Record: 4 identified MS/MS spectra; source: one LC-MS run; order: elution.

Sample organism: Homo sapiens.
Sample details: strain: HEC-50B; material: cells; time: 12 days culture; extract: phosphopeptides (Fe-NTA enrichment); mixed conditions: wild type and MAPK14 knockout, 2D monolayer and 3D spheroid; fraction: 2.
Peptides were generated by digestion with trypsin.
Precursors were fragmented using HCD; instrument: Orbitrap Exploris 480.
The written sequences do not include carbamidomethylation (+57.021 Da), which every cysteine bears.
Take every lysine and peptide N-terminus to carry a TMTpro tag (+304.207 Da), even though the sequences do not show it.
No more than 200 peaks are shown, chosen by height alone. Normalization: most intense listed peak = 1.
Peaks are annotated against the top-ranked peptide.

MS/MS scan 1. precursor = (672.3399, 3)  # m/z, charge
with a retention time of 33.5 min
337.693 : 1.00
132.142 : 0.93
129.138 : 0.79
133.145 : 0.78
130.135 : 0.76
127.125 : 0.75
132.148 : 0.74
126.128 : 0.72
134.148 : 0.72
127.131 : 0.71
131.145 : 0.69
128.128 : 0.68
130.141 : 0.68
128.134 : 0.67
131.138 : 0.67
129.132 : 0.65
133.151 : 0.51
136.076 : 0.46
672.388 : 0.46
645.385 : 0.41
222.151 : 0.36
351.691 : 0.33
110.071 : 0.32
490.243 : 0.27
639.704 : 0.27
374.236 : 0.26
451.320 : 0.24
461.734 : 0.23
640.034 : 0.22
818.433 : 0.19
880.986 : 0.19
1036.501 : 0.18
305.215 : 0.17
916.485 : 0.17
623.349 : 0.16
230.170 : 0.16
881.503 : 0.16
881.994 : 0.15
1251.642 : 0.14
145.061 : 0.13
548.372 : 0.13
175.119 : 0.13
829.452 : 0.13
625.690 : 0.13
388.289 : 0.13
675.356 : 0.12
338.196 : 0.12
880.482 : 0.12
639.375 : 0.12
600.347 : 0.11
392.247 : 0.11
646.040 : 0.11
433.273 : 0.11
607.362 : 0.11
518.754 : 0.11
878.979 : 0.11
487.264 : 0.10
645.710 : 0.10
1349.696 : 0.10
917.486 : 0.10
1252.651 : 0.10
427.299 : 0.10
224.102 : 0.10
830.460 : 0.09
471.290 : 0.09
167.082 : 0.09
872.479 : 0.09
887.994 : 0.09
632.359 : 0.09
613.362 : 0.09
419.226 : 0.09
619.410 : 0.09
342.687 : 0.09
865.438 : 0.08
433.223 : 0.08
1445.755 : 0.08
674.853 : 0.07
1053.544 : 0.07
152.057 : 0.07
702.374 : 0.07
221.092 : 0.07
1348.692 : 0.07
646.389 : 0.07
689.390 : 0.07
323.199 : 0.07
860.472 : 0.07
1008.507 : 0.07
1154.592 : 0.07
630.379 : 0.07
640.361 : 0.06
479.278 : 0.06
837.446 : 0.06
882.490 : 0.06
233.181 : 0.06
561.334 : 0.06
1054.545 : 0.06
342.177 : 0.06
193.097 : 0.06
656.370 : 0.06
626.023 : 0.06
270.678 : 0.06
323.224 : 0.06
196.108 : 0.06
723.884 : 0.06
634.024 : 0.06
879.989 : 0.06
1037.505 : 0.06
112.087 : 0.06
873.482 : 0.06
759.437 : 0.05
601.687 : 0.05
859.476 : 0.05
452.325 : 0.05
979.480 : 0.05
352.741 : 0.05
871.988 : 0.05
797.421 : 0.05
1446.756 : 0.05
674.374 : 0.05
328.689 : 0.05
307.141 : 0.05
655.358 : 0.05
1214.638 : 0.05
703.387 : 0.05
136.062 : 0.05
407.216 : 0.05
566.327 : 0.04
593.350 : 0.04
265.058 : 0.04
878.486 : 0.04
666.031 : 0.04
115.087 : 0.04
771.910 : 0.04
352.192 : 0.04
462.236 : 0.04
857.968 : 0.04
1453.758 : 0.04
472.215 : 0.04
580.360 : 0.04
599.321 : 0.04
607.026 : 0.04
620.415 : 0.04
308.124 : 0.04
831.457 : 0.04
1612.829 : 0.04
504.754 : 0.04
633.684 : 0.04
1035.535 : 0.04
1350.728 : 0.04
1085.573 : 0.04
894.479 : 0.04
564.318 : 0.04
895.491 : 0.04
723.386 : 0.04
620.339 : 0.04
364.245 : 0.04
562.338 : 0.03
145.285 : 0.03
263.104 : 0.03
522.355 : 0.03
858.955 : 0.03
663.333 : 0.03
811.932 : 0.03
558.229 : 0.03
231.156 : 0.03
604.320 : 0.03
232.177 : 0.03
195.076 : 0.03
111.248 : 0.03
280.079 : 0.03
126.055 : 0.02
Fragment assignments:
  110.071 imm H
  112.087 imm R-NH3
  126.128 tag reporter
  127.125 tag reporter
  127.131 tag reporter
  128.128 tag reporter
  128.134 tag reporter
  129.132 tag reporter
  129.138 tag reporter
  130.135 tag reporter
  130.141 tag reporter
  131.138 tag reporter
  131.145 tag reporter
  132.142 tag reporter
  132.148 tag reporter
  133.145 tag reporter
  133.151 tag reporter
  134.148 tag reporter
  175.119 y1
  305.215 whole tag
  342.177 y3-NH3
  471.290 b2-H3PO4
  472.215 b1
  487.264 y5
  600.347 y6
  674.853 y13++
  675.356 y13++ M+1
  723.386 y14++
  723.884 y14++ M+1
  771.910 y15++
  829.452 y8
  830.460 y8 M+1
  831.457 y8 M+2
  916.485 y9
  917.486 y9 M+1
  1035.535 y10-H2O
  1053.544 y10
  1054.545 y10 M+1
  1154.592 y11
  1251.642 y12
  1252.651 y12 M+1
  1348.692 y13
  1349.696 y13 M+1
  1445.755 y14
  1446.756 y14 M+1
First choice: S[Phospho]PPPPTHSTQLGAPSR at M+1 (firm, 98%)

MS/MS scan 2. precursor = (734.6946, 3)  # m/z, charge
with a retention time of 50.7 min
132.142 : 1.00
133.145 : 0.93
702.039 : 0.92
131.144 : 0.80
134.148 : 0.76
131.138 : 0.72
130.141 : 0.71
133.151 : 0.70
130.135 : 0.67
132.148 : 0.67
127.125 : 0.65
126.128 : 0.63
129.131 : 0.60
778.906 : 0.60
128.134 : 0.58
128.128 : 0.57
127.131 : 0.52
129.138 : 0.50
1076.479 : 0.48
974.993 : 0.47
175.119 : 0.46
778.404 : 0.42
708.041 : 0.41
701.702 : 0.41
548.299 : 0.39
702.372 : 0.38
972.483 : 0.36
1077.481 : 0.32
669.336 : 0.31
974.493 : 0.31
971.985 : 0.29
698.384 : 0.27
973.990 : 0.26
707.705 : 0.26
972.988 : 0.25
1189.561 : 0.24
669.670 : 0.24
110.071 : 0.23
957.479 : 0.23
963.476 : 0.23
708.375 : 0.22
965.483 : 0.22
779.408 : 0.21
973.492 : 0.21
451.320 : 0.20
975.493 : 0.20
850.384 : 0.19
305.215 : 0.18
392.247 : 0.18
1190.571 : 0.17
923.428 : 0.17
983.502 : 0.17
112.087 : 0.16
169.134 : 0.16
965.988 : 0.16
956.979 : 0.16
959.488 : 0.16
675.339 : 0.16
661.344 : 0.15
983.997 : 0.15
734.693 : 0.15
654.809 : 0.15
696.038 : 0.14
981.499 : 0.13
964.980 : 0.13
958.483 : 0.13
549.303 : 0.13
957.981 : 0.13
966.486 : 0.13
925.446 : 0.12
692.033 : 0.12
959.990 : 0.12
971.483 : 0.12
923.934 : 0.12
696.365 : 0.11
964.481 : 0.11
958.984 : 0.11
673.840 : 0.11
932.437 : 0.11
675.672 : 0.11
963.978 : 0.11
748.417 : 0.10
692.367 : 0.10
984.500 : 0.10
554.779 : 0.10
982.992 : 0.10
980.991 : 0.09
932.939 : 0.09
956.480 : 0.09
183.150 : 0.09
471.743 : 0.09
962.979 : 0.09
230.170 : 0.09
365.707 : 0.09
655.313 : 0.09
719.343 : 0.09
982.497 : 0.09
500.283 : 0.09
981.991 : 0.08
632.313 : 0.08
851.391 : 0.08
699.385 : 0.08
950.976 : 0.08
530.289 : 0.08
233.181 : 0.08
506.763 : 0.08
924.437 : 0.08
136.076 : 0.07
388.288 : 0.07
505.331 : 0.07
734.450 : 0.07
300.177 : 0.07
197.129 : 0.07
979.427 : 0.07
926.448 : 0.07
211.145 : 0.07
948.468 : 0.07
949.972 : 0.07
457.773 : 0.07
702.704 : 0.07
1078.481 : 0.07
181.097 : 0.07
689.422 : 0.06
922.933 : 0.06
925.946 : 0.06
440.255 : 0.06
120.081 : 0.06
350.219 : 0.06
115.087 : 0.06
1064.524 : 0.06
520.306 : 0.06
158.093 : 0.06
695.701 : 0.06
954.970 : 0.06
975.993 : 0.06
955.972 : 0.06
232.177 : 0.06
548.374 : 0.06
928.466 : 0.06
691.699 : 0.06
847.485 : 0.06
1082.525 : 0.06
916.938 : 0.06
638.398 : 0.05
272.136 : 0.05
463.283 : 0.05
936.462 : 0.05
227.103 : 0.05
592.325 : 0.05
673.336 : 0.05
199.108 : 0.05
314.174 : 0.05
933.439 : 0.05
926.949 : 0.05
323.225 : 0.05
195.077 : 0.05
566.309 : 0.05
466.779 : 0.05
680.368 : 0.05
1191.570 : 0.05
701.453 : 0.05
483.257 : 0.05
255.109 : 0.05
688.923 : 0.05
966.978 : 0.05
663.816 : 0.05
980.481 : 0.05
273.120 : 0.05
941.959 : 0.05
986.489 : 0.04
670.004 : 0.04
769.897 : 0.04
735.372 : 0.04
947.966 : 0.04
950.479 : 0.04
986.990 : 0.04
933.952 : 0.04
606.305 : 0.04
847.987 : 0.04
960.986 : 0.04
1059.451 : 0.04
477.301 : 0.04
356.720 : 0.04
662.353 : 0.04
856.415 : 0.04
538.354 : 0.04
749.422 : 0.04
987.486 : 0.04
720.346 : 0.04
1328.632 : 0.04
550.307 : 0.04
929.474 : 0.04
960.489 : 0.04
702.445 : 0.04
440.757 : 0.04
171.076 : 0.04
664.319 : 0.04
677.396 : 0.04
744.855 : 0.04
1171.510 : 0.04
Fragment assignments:
  112.087 imm R-NH3
  126.128 tag reporter
  127.125 tag reporter
  127.131 tag reporter
  128.128 tag reporter
  128.134 tag reporter
  129.131 tag reporter
  129.138 tag reporter
  130.135 tag reporter
  130.141 tag reporter
  131.138 tag reporter
  131.144 tag reporter
  132.142 tag reporter
  132.148 tag reporter
  133.145 tag reporter
  133.151 tag reporter
  134.148 tag reporter
  158.093 y1-NH3
  175.119 y1
  272.136 y2-NH3
  305.215 whole tag
  392.247 b1
  457.773 b6-H3PO4++
  506.763 b6++
  548.299 b3-H3PO4
  549.303 b3-H3PO4 M+1
  550.307 b3-H3PO4 M+2
  632.313 y6
  673.336 y12++
  673.840 y12++ M+1
  701.702 precursor-H3PO4+++
  702.039 precursor-H3PO4+++ M+1
  702.372 precursor-H3PO4+++ M+2
  702.704 precursor-H3PO4+++ M+3
  719.343 y7
  720.346 y7 M+1
  769.897 y14-NH3++
  778.404 y14++
  778.906 y14++ M+1
  779.408 y14++ M+2
  850.384 y8
  851.391 y8 M+1
  856.415 b5
  979.427 y9
  1059.451 y10-NH3
  1076.479 y10
  1077.481 y10 M+1
  1078.481 y10 M+2
  1189.561 y11
  1190.571 y11 M+1
  1191.570 y11 M+2
  1328.632 y12-NH3
First choice: SSS[Phospho]PIRLPEMSGGQTNR at M+1 (good, 90%); SS[Phospho]SPIRLPEMSGGQTNR at M+1 (speculative, 10%)
Too few site-determining ions to place the modification firmly.

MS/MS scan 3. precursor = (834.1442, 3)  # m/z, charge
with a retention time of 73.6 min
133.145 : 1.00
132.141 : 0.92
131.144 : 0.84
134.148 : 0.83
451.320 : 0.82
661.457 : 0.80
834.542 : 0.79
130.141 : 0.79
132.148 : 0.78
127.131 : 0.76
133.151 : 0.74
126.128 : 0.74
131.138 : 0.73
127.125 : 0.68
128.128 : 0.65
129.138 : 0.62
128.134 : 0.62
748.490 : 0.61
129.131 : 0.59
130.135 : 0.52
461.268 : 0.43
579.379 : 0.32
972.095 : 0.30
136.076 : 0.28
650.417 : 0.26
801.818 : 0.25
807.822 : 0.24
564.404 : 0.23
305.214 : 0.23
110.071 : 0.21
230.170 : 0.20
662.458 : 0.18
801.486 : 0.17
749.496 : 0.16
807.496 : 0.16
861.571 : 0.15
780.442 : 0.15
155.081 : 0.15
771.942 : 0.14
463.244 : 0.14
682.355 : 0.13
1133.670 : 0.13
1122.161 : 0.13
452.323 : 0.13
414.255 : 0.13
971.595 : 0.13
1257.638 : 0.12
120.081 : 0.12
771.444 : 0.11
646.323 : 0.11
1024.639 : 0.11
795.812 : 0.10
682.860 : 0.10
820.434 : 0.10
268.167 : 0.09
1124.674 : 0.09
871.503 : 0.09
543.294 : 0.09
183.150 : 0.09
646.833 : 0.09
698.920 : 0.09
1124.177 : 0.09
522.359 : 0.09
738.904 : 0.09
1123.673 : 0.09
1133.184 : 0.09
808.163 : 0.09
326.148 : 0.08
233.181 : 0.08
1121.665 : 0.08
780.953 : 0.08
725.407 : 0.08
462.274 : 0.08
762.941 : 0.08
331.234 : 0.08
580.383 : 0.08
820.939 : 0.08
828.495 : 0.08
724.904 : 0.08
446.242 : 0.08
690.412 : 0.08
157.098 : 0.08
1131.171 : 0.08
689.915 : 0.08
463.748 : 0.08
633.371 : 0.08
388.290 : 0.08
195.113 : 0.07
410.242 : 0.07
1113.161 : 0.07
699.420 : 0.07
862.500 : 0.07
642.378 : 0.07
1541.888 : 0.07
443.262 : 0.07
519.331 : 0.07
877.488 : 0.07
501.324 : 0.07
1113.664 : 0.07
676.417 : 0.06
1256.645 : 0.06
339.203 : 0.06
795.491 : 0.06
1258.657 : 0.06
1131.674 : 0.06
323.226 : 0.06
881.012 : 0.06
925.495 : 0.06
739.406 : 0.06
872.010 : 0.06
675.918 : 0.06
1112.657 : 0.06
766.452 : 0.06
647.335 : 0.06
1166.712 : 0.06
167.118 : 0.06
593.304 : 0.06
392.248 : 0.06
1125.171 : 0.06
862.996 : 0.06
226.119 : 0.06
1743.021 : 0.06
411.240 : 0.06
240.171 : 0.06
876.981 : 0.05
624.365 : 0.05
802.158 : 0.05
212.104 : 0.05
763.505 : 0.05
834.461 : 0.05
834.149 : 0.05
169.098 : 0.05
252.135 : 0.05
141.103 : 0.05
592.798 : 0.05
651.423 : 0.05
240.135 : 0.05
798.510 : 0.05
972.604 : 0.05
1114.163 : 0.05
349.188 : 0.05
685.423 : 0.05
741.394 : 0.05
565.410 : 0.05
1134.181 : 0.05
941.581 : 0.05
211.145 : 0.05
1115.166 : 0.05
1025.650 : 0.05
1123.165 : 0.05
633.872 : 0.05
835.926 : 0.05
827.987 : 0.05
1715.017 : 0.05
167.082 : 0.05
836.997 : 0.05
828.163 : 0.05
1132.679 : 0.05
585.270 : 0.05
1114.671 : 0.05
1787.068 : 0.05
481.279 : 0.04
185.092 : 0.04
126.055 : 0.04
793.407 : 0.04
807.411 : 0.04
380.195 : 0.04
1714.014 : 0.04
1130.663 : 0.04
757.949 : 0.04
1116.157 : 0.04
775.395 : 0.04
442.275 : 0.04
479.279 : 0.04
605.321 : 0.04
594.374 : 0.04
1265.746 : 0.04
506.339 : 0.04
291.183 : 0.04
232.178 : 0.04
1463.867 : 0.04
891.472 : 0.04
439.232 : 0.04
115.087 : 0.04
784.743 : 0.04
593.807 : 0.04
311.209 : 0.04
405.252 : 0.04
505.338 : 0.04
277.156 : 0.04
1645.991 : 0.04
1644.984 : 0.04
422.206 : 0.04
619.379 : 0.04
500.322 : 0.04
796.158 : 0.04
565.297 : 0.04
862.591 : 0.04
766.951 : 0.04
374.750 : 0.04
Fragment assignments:
  126.128 tag reporter
  127.125 tag reporter
  127.131 tag reporter
  128.128 tag reporter
  128.134 tag reporter
  129.131 tag reporter
  129.138 tag reporter
  130.135 tag reporter
  130.141 tag reporter
  131.138 tag reporter
  131.144 tag reporter
  132.141 tag reporter
  132.148 tag reporter
  133.145 tag reporter
  133.151 tag reporter
  134.148 tag reporter
  136.076 imm Y
  155.081 int(PG)
  157.098 int(SP-CO)
  167.082 int(SP-H2O)
  183.150 int(PL-CO)
  185.092 int(SP)
  211.145 int(PL)
  212.104 int(PGG)
  268.167 int(IPG)
  277.156 int(IY)
  305.214 whole tag
  326.148 int(PGGN)
  331.234 y3++
  374.750 y4++
  392.248 b1
  414.255 b5-H3PO4++
  439.232 int(PGGNI)
  451.320 y1
  452.323 y1 M+1
  461.268 b2-H3PO4
  462.274 b2-H3PO4 M+1
  463.244 b5++
  463.748 b5++ M+1
  519.331 b7-H3PO4++
  564.404 y2
  565.410 y2 M+1
  633.371 b10-H3PO4++
  633.872 b10-H3PO4++ M+1
  661.457 y3
  662.458 y3 M+1
  682.355 b10++
  682.860 b10++ M+1
  689.915 b11-H3PO4++
  690.412 b11-H3PO4++ M+1
  738.904 b11++
  739.406 b11++ M+1
  748.490 y4
  749.496 y4 M+1
  771.444 b12-H3PO4++
  771.942 b12-H3PO4++ M+1
  801.486 precursor-H3PO4+++
  801.818 precursor-H3PO4+++ M+1
  802.158 precursor-H3PO4+++ M+2
  820.434 b12++
  820.939 b12++ M+1
  827.987 b13-H3PO4++
  828.495 b13-H3PO4++ M+1
  834.149 precursor+++
  861.571 y5
  871.503 b14-H3PO4++
  872.010 b14-H3PO4++ M+1
  876.981 b13++
  877.488 b13++ M+1
  925.495 b5
  971.595 y15++
  1024.639 y6
  1025.650 y6 M+1
  1265.746 b10-H3PO4
  1541.888 b12-H3PO4
  1714.014 y13-H2O
  1715.017 y13-H2O M+1
First choice: SS[Phospho]PLRIPGGNIYISPLK (firm, 99%)

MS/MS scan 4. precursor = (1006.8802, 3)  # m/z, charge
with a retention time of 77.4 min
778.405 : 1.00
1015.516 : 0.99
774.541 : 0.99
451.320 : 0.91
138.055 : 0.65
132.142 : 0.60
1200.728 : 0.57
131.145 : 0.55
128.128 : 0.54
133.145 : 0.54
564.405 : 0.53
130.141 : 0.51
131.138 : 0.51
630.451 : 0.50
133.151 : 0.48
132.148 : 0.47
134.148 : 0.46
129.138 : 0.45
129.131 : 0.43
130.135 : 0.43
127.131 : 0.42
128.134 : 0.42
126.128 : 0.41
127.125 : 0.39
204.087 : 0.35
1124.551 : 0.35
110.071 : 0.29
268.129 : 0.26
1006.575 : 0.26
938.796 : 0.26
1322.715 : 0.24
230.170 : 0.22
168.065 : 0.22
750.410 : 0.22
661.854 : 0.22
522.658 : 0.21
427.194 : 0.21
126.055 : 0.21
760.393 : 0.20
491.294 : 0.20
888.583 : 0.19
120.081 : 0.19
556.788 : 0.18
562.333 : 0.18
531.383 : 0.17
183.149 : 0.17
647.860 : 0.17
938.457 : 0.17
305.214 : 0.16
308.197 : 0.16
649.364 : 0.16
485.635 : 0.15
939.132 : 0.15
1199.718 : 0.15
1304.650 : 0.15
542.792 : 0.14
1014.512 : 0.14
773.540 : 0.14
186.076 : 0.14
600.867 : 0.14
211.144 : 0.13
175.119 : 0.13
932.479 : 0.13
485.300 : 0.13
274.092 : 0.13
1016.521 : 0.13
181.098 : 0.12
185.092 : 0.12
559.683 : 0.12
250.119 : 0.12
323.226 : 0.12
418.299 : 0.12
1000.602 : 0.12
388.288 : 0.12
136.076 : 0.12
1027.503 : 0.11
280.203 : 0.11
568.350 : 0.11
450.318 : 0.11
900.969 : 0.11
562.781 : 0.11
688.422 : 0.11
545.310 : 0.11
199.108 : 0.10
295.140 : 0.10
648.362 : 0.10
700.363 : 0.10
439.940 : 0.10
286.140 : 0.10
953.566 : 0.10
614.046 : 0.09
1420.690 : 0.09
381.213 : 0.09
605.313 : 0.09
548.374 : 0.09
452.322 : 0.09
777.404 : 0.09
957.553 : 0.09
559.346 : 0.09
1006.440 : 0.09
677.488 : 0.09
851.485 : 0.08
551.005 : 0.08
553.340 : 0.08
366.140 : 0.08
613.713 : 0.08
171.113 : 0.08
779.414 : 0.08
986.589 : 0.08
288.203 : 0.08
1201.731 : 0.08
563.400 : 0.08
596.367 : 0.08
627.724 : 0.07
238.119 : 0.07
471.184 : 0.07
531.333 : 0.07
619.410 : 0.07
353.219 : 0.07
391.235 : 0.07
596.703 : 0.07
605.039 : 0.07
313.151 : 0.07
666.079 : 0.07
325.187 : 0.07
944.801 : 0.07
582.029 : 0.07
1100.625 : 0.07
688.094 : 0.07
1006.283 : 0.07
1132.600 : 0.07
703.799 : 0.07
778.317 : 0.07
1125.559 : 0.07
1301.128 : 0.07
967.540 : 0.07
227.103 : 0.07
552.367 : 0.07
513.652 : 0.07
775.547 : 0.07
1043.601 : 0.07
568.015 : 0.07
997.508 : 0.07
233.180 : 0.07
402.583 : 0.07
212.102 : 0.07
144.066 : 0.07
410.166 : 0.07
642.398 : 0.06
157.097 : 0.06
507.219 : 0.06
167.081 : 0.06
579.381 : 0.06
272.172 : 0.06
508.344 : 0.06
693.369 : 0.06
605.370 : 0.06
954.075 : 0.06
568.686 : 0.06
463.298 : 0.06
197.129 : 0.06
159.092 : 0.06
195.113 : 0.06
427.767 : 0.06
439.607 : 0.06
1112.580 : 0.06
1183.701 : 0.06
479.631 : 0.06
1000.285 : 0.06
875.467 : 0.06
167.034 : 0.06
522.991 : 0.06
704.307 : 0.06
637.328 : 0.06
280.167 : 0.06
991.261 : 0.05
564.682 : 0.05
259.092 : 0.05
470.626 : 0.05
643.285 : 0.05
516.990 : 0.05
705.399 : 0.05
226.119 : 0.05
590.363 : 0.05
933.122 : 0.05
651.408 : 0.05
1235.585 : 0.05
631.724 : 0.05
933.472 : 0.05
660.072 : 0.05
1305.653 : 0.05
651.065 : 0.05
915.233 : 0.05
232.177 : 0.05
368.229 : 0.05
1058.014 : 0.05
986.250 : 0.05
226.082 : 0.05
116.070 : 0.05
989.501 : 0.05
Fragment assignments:
  126.128 tag reporter
  127.125 tag reporter
  127.131 tag reporter
  128.128 tag reporter
  128.134 tag reporter
  129.131 tag reporter
  129.138 tag reporter
  130.135 tag reporter
  130.141 tag reporter
  131.138 tag reporter
  131.145 tag reporter
  132.142 tag reporter
  132.148 tag reporter
  133.145 tag reporter
  133.151 tag reporter
  134.148 tag reporter
  159.092 imm W
  268.129 int(PTS-H2O)
  286.140 int(PTS)
  295.140 int(PSQ-H2O)
  305.214 whole tag
  308.197 int(PPL)
  313.151 int(PSQ)
  325.187 int(NPI)
  427.194 int(PSQN)
  451.320 y1
  452.322 y1 M+1
  463.298 a1
  491.294 b1
  562.333 b2
  564.405 y2
  600.867 y8++
  637.328 int(PSQNPI)
  643.285 int(PGT[Phospho]PPL)
  649.364 b3
  677.488 y3
  750.410 a4
  760.393 b4-H2O
  774.541 y4
  775.547 y4 M+1
  778.405 b4
  779.414 b4 M+1
  875.467 b5
  888.583 y5
  932.479 b6
  953.566 y15++
  954.075 y15++ M+1
  1015.516 b7-H3PO4
  1016.521 b7-H3PO4 M+1
  1112.580 b8-H3PO4
  1183.701 y8-NH3
  1200.728 y8
  1201.731 y8 M+1
  1322.715 b10-H3PO4
  1420.690 b10
First choice: WASEPGT[Phospho]PPLPTSLPSQNPILK (firm, 99%)